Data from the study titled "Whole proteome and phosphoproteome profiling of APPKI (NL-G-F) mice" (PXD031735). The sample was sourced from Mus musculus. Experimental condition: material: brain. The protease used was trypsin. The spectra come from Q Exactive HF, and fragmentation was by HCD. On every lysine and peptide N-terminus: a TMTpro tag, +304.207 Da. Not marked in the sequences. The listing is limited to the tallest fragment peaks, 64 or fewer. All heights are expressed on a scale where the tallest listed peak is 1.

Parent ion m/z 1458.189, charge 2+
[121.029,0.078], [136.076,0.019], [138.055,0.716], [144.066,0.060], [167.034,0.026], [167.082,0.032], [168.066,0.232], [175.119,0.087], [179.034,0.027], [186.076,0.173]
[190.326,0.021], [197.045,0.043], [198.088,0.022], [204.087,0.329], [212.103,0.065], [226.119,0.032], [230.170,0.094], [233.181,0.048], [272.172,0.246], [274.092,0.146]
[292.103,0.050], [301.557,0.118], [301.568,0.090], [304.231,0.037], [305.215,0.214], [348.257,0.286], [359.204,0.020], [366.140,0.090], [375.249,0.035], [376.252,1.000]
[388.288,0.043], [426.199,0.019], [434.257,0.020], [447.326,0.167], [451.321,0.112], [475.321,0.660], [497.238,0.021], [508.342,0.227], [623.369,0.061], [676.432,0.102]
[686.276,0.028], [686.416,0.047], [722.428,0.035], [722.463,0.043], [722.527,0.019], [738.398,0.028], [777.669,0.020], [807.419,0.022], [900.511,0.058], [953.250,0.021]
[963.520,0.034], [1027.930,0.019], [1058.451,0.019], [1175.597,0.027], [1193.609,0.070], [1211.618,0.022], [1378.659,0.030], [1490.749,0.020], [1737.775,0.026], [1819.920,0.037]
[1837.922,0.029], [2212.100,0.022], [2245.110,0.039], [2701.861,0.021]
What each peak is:
212.103 PN internal
305.215 cleaved tag
348.257 a(1)
376.252 b(1)
426.199 PNVD internal
447.326 a(2)
451.321 y(1)
475.321 b(2)
497.238 PNVDA internal
508.342 y(2)
623.369 y(3)
686.416 b(4)
738.398 y(4)
807.419 y(5)-H3PO4
900.511 b(6)
963.520 y(6)-H3PO4
1193.609 y(8)-H3PO4
1490.749 b(12)-H2O
Possible peptides:
  AVPNVDAGSIIS[Phospho]DTERS[Phospho]DDGK with an M+1 precursor: 0.45
  AVPNVDAGS[Phospho]IISDTERS[Phospho]DDGK with an M+1 precursor: 0.30
  AVPNVDAGS[Phospho]IIS[Phospho]DTERSDDGK with an M+1 precursor: 0.15
Too few site-determining ions to place the modification firmly.
Protein match: Neurobeachin (Nbea, Q9EPN1) | Location: 1241-1261 | Precursor neutral mass: 2914.363 Da (M+1 peak)